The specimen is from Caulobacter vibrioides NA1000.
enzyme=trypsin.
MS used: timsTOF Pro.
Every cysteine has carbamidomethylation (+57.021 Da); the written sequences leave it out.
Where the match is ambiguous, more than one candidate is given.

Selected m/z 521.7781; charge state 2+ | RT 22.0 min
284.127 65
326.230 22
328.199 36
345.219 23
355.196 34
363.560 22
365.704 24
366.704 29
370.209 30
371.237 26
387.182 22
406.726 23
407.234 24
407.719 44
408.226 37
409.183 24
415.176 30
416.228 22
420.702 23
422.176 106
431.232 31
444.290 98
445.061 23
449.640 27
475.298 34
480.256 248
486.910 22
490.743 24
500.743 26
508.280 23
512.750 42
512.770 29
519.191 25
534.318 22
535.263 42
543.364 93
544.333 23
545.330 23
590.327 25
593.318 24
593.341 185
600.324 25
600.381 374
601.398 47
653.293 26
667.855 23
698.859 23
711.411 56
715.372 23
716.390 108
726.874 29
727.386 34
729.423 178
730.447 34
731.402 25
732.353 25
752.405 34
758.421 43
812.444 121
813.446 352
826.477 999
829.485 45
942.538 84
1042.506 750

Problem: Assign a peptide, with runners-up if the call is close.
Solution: SEPEGVVVAR, almost certain

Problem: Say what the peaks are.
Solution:
328.199	y3-NH3
345.219	y3
444.290	y4
512.770	p-H2O^2
543.364	y5
600.381	y6
711.411	y7-H2O
729.423	y7
826.477	y8

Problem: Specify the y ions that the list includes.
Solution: y3, y4, y5, y6, y7 and y8.

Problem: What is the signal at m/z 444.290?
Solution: m/z 444.290 = y4; the last 4 residues (VVAR), charge 1+.